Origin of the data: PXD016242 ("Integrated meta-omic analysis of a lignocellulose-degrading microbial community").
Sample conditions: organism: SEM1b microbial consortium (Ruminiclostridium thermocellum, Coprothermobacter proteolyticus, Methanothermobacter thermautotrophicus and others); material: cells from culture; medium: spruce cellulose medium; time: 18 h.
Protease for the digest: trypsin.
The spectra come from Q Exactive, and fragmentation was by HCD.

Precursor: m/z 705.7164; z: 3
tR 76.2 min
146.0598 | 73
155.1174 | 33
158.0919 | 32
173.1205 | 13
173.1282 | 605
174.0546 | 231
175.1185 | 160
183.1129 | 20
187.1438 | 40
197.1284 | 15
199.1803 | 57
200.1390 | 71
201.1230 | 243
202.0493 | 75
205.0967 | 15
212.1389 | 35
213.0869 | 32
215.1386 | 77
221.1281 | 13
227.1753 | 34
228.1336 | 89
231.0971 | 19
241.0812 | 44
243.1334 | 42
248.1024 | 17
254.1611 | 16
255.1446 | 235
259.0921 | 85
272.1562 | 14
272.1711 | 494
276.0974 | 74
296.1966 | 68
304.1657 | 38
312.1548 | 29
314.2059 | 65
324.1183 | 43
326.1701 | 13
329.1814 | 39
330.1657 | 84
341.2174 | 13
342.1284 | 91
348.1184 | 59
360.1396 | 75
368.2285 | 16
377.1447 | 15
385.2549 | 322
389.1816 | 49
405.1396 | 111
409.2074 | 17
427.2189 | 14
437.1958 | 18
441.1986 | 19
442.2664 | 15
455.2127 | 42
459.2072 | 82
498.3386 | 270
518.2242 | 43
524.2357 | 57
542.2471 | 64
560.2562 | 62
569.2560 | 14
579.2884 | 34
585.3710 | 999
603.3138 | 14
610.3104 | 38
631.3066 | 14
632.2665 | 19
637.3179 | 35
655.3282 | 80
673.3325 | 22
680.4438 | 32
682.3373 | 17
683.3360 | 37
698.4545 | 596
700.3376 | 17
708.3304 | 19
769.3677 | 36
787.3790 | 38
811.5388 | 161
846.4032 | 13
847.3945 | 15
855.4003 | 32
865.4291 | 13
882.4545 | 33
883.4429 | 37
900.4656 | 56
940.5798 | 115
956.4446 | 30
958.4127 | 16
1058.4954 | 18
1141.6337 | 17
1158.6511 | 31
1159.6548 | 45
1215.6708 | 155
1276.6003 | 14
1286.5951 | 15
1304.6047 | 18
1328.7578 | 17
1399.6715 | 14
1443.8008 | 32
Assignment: SIEETLNLGW[Dioxidation]ELLSLLPR - 0.90
Modified residues: dioxidation on W10
Share of listed intensity explained: 84%
From protein: A-type ATP synthase subunit B (atpB, O27035)
Residues: 427-444
Observed mass: 2114.127 Da
Order taken from the database: S1-I2
Peak annotations:
  175.1185 y1
  272.1711 y2
  385.2549 y3
  498.3386 y4
  585.3710 y5
  698.4545 y6
  811.5388 y7
  940.5798 y8
  1158.6511 y9
  1215.6708 y10
  1328.7578 y11
  201.1230 b2
  330.1657 b3
  459.2072 b4
  560.2562 b5
  673.3325 b6
  787.3790 b7
  900.4656 b8
  1304.6047 b11
  158.0919 y1-NH3
  254.1611 y2-H2O
  255.1446 y2-NH3
  368.2285 y3-NH3
  680.4438 y6-H2O
  341.2174 y6-NH3^2
  183.1129 b2-H2O
  312.1548 b3-H2O
  441.1986 b4-H2O
  542.2471 b5-H2O
  655.3282 b6-H2O
  769.3677 b7-H2O
  882.4545 b8-H2O
  883.4429 b8-NH3
  1286.5951 b11-H2O
  1399.6715 b12-H2O
  173.1282 a2
  1276.6003 a11
  187.1438 TL-CO internal
  197.1284 TL-H2O internal
  199.1803 LL-CO internal
  200.1390 LN-CO internal
  213.0869 ET-H2O internal
  215.1386 TL internal
  227.1753 LL internal
  228.1336 LN internal
  231.0971 ET internal
  241.0812 EE-H2O internal
  243.1334 IE internal
  248.1024 GW[Dioxidation]-CO internal
  259.0921 EE internal
  276.0974 GW[Dioxidation] internal
  296.1966 LLS-H2O internal
  314.2059 LLS internal
  329.1814 TLN internal
  342.1284 EET-H2O internal
  348.1184 W[Dioxidation]E internal
  360.1396 EET internal
  389.1816 LGW[Dioxidation] internal
  405.1396 GW[Dioxidation]E internal
  442.2664 TLNL internal
  518.2242 LGW[Dioxidation]E internal